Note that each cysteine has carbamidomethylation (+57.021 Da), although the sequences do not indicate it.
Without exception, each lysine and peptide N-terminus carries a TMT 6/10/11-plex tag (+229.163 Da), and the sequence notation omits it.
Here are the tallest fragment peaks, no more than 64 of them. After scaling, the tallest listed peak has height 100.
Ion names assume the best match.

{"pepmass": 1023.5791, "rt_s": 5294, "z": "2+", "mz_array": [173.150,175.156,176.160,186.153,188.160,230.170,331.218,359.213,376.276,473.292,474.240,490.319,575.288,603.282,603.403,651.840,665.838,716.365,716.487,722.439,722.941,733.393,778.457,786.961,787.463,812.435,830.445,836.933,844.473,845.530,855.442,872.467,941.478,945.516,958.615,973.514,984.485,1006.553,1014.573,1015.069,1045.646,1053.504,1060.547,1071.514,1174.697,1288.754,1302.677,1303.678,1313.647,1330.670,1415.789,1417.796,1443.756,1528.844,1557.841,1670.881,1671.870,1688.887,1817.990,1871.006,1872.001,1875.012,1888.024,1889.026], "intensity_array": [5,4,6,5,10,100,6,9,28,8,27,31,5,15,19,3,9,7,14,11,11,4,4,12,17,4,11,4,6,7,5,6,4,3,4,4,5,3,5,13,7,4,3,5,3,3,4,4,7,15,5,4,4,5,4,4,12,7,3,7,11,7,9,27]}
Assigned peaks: y1+ +K (376.276), y2+ +N (490.319), y3+ +I (603.403), y4+ +I (716.487), y5+ +E (845.530), y6+ +I (958.615), y7+ +S (1045.646), y8+ +E (1174.697), y10++ +LR (722.439), y11++ +E (786.961), y12++ +D (844.473), b1+ +E (359.213), b2+ +D (474.240), b3+ +E (603.282), b4+ +L (716.365), b5+ +R (872.467), b9+ (1330.670), b9++ (665.838), b10+ +I (1443.756), b12+ +IN (1670.881), y2-NH3+ (473.292), b5-NH3+ (855.442), b6-NH3+ (984.485), b7-NH3+ (1071.514), b9-NH3+ (1313.647), a1+ (331.218), a3+ (575.288), a9+ (1302.677), prec-H2O++ (1014.573), prec-NH3++ (1015.069), cleaved tag (230.170), y10++ iso1 (722.941), y11++ iso1 (787.463), a9+ iso1 (1303.678)
Peptide call: EDELRESIEIINK (0.99)
Mods: only the fixed ones
Theoretical neutral mass: 2045.1410 Da
Error: +1.3 ppm
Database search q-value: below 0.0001
Residues whose order the peaks leave open: none

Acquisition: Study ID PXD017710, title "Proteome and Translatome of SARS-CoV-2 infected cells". Sample species: Homo sapiens. The proteins underwent trypsin digestion. Note that the data were acquired on Q Exactive HF with HCD fragmentation.